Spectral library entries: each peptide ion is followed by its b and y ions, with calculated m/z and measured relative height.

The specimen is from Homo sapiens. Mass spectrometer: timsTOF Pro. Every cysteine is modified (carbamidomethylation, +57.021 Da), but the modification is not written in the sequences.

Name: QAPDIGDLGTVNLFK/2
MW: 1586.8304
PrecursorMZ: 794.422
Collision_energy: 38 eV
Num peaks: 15
294.181 100 y2
297.156 21 b3
407.265 54 y3
521.308 46 y4
525.267 39 b5
582.288 47 b6
620.377 47 y5
697.315 52 b7
778.446 57 y7
891.530 23 y8
1006.557 32 y9
1063.578 62 y10
1181.580 34 b12
1388.742 36 y13
1459.779 42 y14

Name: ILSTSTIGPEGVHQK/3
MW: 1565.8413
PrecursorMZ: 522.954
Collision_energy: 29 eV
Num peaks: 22
349.185 52 y6^2
397.711 52 y7^2
412.230 54 y3
415.255 41 b4
426.222 62 y8^2
482.764 47 y9^2
502.287 5 b5
511.299 46 y4
533.288 100 y10^2
568.320 46 y5
576.804 59 y11^2
603.335 91 b6
627.328 44 y12^2
670.844 43 y13^2
697.363 32 y6
727.386 54 y14^2
773.440 6 b8
794.416 68 y7
851.437 75 y8
964.521 37 y9
1065.569 36 y10
1152.601 40 y11

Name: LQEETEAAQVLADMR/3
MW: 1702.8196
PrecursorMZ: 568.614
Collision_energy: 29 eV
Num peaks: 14
306.159 52 y2
352.692 72 y6^2
421.186 43 y3
492.223 100 y4
500.235 7 b4
601.283 34 b5
605.308 79 y5
704.376 54 y6
730.325 52 b6
801.362 43 b7
832.435 46 y7
872.400 45 b8
903.472 25 y8
1000.458 42 b9

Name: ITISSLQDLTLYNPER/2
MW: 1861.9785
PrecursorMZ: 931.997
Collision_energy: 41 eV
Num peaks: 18
328.223 55 b3
401.214 88 y3
415.255 85 b4
502.287 72 b5
515.257 53 y4
615.371 52 b6
678.321 100 y5
743.430 17 b7
791.405 54 y6
858.457 7 b8
892.452 64 y7
971.541 38 b9
1005.536 7 y8
1120.563 47 y9
1185.672 32 b11
1248.622 99 y10
1361.706 19 y11
1462.779 50 b13

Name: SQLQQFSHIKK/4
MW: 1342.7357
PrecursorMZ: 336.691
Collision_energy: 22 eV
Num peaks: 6
275.208 56 y2
306.695 100 y5^2
388.292 46 y3
457.241 74 b4
525.351 45 y4
612.383 45 y5

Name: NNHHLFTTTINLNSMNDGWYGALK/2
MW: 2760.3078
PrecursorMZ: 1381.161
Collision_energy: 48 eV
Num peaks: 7
366.152 73 b3
616.295 100 b5
763.363 55 b6
794.420 11 y7
909.446 66 y8
965.459 57 b8
1582.732 45 y14

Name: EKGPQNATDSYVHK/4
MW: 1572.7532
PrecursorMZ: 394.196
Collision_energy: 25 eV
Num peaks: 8
284.172 100 y2
317.171 17 y5^2
412.219 48 b4
425.209 30 y7^2
546.303 31 y4
633.336 46 y5
748.362 31 y6
849.410 43 y7

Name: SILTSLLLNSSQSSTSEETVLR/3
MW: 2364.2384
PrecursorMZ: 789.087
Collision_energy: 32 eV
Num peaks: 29
288.203 22 y2
314.207 81 b3
387.271 69 y3
415.255 90 b4
488.319 46 y4
502.287 39 b5
511.262 45 y9^2
554.778 100 y10^2
615.371 43 b6
617.362 67 y5
618.807 66 y11^2
662.323 48 y12^2
728.455 11 b7
746.404 28 y6
762.860 74 y14^2
819.402 31 y15^2
833.436 41 y7
841.539 30 b8
875.945 59 y16^2
932.487 70 y17^2
934.484 56 y8
955.582 6 b9
976.003 31 y18^2
1021.516 36 y9
1042.614 19 b10
1108.548 38 y10
1129.646 39 b11
1236.607 21 y11
1410.671 22 y13

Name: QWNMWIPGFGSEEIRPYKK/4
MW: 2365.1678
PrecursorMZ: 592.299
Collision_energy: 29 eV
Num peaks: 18
315.145 40 b2
429.188 85 b3
438.271 26 y3
535.324 35 y4
560.229 74 b4
575.317 47 y9^2
603.828 56 y10^2
677.362 6 y11^2
705.872 11 y12^2
746.308 43 b5
754.399 100 y13^2
804.509 26 y6
810.941 46 y14^2
859.392 29 b6
933.552 43 y7
1062.594 20 y8
1160.535 25 b9
1206.648 28 y10

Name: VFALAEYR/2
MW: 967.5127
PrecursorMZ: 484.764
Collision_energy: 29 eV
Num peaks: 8
247.144 14 b2
318.181 26 b3
338.182 2 y2
467.225 9 y3
538.262 42 y4
651.346 30 y5
722.383 100 y6
869.452 15 y7

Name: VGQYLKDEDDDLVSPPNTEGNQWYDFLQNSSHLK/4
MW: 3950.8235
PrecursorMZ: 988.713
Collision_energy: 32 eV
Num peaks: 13
639.778 100 b11^2
685.363 7 y6
689.398 20 b6
696.320 37 b12^2
745.854 68 b13^2
789.370 89 b14^2
813.421 38 y7
1073.574 34 y9
1188.056 48 y20^2
1188.601 70 y10
1278.548 60 b11
1281.106 46 y22^2
1391.633 44 b12

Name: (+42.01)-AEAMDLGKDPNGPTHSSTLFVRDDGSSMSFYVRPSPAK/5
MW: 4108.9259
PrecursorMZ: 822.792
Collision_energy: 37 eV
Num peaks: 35
243.098 30 b2
314.135 75 b3
315.203 54 y3
445.175 50 b4
499.287 31 y5
532.798 33 y9^2
560.202 82 b5
576.314 33 y10^2
621.277 34 b12^2
655.389 25 y6
673.286 18 b6
685.350 39 y12^2
720.327 23 b14^2
730.308 29 b7
754.457 23 y7
757.377 38 y14^2
788.857 28 b15^2
814.891 52 y15^2
832.373 41 b16^2
858.403 31 b8
875.889 45 b17^2
917.520 16 y8
950.455 100 y17^2
973.430 19 b9
982.955 18 b19^2
1056.489 19 b20^2
1064.589 35 y9
1130.065 20 y20^2
1151.621 8 y10
1180.589 31 y21^2
1184.525 16 b11
1224.105 25 y22^2
1241.547 8 b12
1282.661 31 y11
1371.127 23 b26^2

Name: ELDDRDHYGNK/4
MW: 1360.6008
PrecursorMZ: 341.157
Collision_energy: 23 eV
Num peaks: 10
261.156 52 y2
318.177 67 y3
358.161 97 b3
473.188 100 b4
481.241 66 y4
502.731 82 y8^2
522.723 80 b8^2
551.233 35 b9^2
560.244 85 y9^2
744.316 48 b6